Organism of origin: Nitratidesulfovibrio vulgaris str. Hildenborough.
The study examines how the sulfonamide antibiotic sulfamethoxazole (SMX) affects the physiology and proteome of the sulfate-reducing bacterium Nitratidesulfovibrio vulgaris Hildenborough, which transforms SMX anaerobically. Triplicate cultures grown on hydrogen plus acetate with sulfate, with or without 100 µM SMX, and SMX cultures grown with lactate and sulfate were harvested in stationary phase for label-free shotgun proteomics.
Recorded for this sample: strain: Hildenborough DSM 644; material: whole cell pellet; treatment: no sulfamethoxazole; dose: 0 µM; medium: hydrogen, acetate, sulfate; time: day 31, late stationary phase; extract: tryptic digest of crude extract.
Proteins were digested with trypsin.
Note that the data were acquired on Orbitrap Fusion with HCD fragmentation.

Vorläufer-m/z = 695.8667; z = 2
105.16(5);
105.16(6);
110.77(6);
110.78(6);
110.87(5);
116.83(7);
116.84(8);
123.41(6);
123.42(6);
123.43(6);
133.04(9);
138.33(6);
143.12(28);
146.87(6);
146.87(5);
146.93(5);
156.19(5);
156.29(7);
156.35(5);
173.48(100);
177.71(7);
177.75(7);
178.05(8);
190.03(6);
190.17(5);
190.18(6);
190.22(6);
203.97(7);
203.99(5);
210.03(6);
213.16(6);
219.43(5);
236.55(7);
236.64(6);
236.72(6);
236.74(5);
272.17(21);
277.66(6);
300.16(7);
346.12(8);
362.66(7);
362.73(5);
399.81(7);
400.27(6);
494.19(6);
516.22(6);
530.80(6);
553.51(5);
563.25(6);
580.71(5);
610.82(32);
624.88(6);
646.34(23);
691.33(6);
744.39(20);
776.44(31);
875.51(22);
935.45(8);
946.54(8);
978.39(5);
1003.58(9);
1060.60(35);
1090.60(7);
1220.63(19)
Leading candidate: VAC(cam)GGAVNVYKPR (99%)
PTMs: carbamidomethylation on C3 | Monoisotopic mass: 1389.7187 Da | Precursor error: +0.1 ppm | Explained intensity: 40% | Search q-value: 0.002 | Source protein: Adenylyl-sulphate reductase, alpha subunit (aprA, Q72DT2) | Position in protein: 229-241 | Termini: one end was not made by the enzyme | Stretches of unproven order: N8-Y10, P12-R13
Fragment annotation: [(133.04, "imm(C(cam))"), (143.12, "a2"), (272.17, "y2"), (346.12, "internal AC(cam)GG"), (400.27, "y3"), (516.22, "b6"), (530.80, "y10^2"), (610.82, "y11^2"), (646.34, "y12^2"), (776.44, "y6"), (875.51, "y7"), (946.54, "y8"), (1003.58, "y9"), (1060.60, "y10"), (1220.63, "y11")]